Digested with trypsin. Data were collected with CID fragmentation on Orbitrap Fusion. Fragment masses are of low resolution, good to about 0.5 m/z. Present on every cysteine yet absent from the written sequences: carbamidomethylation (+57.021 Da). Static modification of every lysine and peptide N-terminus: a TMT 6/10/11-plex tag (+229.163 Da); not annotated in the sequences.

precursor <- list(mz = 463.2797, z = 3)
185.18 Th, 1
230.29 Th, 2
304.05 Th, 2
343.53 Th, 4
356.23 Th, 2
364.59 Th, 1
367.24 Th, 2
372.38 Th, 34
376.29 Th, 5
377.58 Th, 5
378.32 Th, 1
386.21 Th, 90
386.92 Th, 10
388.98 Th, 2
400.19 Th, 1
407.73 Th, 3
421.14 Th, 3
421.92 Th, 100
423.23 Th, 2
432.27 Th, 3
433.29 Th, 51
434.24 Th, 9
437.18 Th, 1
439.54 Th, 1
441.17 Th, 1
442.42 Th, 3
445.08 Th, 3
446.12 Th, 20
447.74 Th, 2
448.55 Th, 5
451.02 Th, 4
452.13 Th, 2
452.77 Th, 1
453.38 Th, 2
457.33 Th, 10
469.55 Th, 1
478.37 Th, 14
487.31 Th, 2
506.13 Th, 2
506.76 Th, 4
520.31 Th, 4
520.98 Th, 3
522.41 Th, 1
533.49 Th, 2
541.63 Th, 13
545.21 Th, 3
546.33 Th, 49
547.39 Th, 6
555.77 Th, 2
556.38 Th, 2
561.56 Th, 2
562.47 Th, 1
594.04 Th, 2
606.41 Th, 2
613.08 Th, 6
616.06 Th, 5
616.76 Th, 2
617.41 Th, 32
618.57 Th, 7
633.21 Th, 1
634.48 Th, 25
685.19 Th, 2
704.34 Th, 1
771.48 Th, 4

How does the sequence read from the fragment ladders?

Converting the precursor at m/z 463.2797 (3+) to neutral mass gives 1386.817 Da.

y-ion ladder, read starting at the C-terminus, from H2O plus a proton (19.018):
y1 376.29: +357.27 = K(+229.16)
y2 433.29: +57.00 = G
y3 546.33: +113.04 = L/I
y4 617.41: +71.08 = A
MH+ minus the last y ion: 770.41 = a gap (residues unknown)

The b series is read from the N-terminus and starts from a proton (1.007):
b2 487.31: +486.30 = tentatively A + W, or C(+57.02) + P, or E + Q, or R + T, after taking off the terminal +229.16, order unknown
b3 634.48: +147.17 = F
b4 771.48: +137.00 = H

So far the sequence reads <486.30>FHALGK, with masses in place of the unread parts. Each L may be isoleucine.

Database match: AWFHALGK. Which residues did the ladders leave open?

486.30 = [TMT6plex]-AW (calculated 486.279)
Total: 1386.818 Da calculated, 1386.817 Da from the precursor.

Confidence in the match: almost certain, 99%
Marked peaks: y1 at 376.29, y2 at 433.29, y3 at 546.33, y4 at 617.41, b2 at 487.31, b3 at 634.48, b4 at 771.48, b4^2 at 386.21, b5^2 at 421.92, b6^2 at 478.37, b7^2 at 506.76, precursor-H2O^3 at 457.33, y2 isotope at 434.24, y3 isotope at 547.39, y4 isotope at 618.57